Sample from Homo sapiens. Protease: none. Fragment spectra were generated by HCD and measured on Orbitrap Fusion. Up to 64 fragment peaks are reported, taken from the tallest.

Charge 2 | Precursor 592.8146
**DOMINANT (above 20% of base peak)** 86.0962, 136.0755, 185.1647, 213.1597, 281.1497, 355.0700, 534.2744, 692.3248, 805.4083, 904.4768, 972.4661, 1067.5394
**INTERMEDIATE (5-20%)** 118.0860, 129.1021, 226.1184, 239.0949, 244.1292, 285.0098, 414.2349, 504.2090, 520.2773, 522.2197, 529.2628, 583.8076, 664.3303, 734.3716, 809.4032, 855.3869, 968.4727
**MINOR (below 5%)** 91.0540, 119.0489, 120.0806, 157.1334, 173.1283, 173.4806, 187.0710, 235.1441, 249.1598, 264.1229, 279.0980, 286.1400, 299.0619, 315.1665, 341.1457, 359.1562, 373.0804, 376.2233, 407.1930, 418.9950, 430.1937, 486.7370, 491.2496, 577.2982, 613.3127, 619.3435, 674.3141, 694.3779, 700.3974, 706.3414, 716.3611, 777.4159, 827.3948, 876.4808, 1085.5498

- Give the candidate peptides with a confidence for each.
  VLYDKDAVYV [almost certain, 99%]

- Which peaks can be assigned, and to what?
  immonium Y 136.0755; b8 904.4768; y8 972.4661; y2 281.1497; a2 185.1647; b2 213.1597; b9++ 534.2744; b7 805.4083; immonium L/I 86.0962; b9 1067.5394; y1 118.0860; int YDKD 522.2197; y7 809.4032; int DK 244.1292; int KDAV 414.2349; b6 734.3716; int LYDK 520.2773; precursor-H2O++ 583.8076; int DAV 286.1400; y9 1085.5498; a8 876.4808; y8++ 486.7370; int YDK 407.1930; b4 491.2496; b3 376.2233; int DKD 359.1562; y6 694.3779; b6-H2O 716.3611; b5 619.3435; int KDA 315.1665; int DKDA 430.1937; a7 777.4159; int DA 187.0710; int YD 279.0980

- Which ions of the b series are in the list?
  b2, b3, b4, b5, b6, b7, b8 and b9.